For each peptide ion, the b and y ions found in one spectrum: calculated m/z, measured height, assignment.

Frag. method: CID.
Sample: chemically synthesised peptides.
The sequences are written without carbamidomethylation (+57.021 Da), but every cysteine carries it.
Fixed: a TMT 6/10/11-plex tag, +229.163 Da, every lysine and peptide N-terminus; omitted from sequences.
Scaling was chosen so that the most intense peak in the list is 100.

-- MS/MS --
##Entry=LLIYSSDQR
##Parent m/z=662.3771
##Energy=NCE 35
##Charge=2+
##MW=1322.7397
Ion m/z | RelativeIntensity | annotation
:--- | :--- | :---
303.178 | 67 | y2
343.254 | 13 | b1
456.338 | 14 | b2
491.254 | 3 | y8++
505.237 | 1 | y4
569.422 | 19 | b3
592.269 | 4 | y5
732.486 | 9 | b4
755.332 | 13 | y6
819.518 | 5 | b5
868.416 | 11 | y7
906.550 | 1 | b6
981.500 | 14 | y8
1021.577 | 100 | b7
1149.635 | 4 | b8

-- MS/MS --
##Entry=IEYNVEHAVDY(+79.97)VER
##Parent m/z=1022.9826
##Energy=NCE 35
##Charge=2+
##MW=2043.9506
Ion m/z | RelativeIntensity | annotation
:--- | :--- | :---
304.162 | 2 | y2
343.254 | 19 | b1
403.230 | 4 | y3
466.200 | 2 | y7++
472.297 | 31 | b2
534.729 | 5 | y8++
557.790 | 7 | b7++
593.309 | 3 | b8++
599.250 | 2 | y9++
635.360 | 21 | b3
642.843 | 14 | b9++
646.260 | 91 | y4
648.785 | 38 | y10++
700.356 | 9 | b10++
705.806 | 7 | y11++
749.403 | 49 | b4
761.287 | 48 | y5
787.338 | 6 | y12++
821.871 | 13 | b11++
848.472 | 59 | b5
851.859 | 12 | y13++
860.355 | 29 | y6
871.405 | 14 | b12++
931.392 | 41 | y7
935.927 | 22 | b13++
977.514 | 100 | b6
1068.451 | 62 | y8
1114.573 | 45 | b7
1185.610 | 27 | b8
1197.494 | 13 | y9
1284.679 | 27 | b9
1296.562 | 20 | y10
1399.706 | 99 | b10
1410.605 | 18 | y11
1573.668 | 23 | y12
1642.735 | 5 | b11
1702.711 | 10 | y13
1741.804 | 3 | b12
1870.846 | 18 | b13

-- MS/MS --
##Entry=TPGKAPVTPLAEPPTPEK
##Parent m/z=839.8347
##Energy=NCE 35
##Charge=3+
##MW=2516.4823
Ion m/z | RelativeIntensity | annotation
:--- | :--- | :---
301.689 | 3 | y3++
331.218 | 7 | b1
376.276 | 8 | y1
400.739 | 1 | y5++
421.779 | 1 | b4++
449.266 | 63 | y6++
457.297 | 6 | b5++
505.318 | 4 | y2
555.358 | 12 | b7++
602.371 | 25 | y3
605.882 | 24 | b8++
654.408 | 3 | b9++
703.419 | 6 | y4
704.898 | 2 | y11++
710.950 | 18 | b10++
746.469 | 28 | b11++
800.472 | 18 | y5
802.958 | 4 | y13++
810.990 | 100 | b12++
842.550 | 1 | b4
859.516 | 16 | b13++
897.524 | 97 | y6
913.587 | 5 | b5
958.567 | 6 | b15++
1010.640 | 1 | b6
1026.567 | 6 | y7
1071.614 | 3 | b17++
1094.143 | 20 | y17++
1097.604 | 7 | y8
1109.708 | 5 | b7
1210.688 | 12 | y9
1307.741 | 10 | y10
1408.788 | 3 | y11
1491.930 | 2 | b11
1620.973 | 18 | b12

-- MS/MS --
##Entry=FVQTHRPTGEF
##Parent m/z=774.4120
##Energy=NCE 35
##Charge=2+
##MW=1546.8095
Ion m/z | RelativeIntensity | annotation
:--- | :--- | :---
377.239 | 26 | b1
422.209 | 3 | y7++
476.307 | 20 | b2
499.790 | 28 | b6++
548.317 | 1 | b7++
550.251 | 22 | y5
586.296 | 3 | y10++
598.841 | 3 | b8++
604.366 | 27 | b3
627.351 | 13 | b9++
691.873 | 100 | b10++
705.413 | 17 | b4
706.352 | 21 | y6
842.472 | 15 | b5
843.411 | 28 | y7
944.458 | 22 | y8
998.573 | 20 | b6
1072.517 | 25 | y9
1171.585 | 34 | y10

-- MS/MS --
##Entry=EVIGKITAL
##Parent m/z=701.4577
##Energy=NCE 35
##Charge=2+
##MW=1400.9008
Ion m/z | RelativeIntensity | annotation
:--- | :--- | :---
359.213 | 31 | b1
458.281 | 32 | b2
493.326 | 54 | b5++
549.868 | 72 | b6++
571.365 | 24 | b3
600.392 | 100 | b7++
628.387 | 7 | b4
635.910 | 92 | b8++
774.529 | 5 | y5
831.550 | 42 | y6
944.634 | 35 | y7
985.645 | 2 | b5
1043.703 | 28 | y8
1098.729 | 2 | b6

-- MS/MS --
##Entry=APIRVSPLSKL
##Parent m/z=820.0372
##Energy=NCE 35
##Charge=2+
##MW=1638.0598
Ion m/z | RelativeIntensity | annotation
:--- | :--- | :---
301.207 | 25 | b1
398.260 | 3 | b2
486.818 | 2 | y7++
489.360 | 15 | y2
511.344 | 4 | b3
532.345 | 3 | b8++
564.869 | 18 | y8++
575.861 | 6 | b9++
576.392 | 21 | y3
621.411 | 2 | y9++
667.445 | 21 | b4
669.937 | 53 | y10++
689.476 | 8 | y4
754.490 | 100 | b10++
766.514 | 15 | b5
786.529 | 51 | y5
853.546 | 16 | b6
873.561 | 37 | y6
972.629 | 28 | y7
1063.682 | 13 | b8
1128.730 | 5 | y8
1150.715 | 13 | b9
1338.867 | 42 | y10

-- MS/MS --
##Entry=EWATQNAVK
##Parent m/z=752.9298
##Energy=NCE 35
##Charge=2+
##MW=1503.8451
Ion m/z | RelativeIntensity | annotation
:--- | :--- | :---
330.716 | 2 | y4++
359.213 | 74 | b1
376.276 | 100 | y1
475.344 | 46 | y2
480.787 | 2 | y7++
545.292 | 71 | b2
546.381 | 52 | y3
616.329 | 71 | b3
660.424 | 60 | y4
717.377 | 33 | b4
788.483 | 31 | y5
845.435 | 44 | b5
889.530 | 84 | y6
959.478 | 45 | b6
960.568 | 99 | y7
1030.516 | 66 | b7
1129.584 | 78 | b8
1146.647 | 81 | y8